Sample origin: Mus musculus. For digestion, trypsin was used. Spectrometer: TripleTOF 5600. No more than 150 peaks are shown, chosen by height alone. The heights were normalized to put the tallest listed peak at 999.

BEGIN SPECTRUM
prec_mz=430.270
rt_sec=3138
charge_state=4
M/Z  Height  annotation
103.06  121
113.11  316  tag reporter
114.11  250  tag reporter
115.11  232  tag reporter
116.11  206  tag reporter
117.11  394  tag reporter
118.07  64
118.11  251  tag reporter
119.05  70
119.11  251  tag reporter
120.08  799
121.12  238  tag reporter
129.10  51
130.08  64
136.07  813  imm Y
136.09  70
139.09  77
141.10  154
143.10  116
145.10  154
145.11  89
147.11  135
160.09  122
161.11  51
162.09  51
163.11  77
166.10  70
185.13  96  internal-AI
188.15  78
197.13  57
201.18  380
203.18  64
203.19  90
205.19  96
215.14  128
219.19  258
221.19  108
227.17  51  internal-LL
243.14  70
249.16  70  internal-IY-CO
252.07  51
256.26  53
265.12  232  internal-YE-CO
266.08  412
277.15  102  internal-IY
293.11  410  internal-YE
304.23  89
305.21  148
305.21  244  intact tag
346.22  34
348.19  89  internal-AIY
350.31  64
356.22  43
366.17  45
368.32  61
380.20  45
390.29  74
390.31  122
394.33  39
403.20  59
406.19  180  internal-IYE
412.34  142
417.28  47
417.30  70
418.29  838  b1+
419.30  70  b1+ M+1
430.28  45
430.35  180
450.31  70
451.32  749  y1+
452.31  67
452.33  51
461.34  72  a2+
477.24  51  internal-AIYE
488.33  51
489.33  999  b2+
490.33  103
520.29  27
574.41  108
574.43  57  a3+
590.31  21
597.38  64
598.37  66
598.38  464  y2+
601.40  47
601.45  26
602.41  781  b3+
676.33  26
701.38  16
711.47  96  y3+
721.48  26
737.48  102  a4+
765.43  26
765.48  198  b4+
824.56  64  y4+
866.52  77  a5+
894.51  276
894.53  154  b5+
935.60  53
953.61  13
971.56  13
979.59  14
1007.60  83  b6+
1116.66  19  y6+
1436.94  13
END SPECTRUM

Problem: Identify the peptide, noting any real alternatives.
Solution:
1. [iTRAQ8plex]-IAIYELLFK[iTRAQ8plex] [99%]

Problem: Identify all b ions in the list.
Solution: b1, b2, b3, b4, b5 and b6.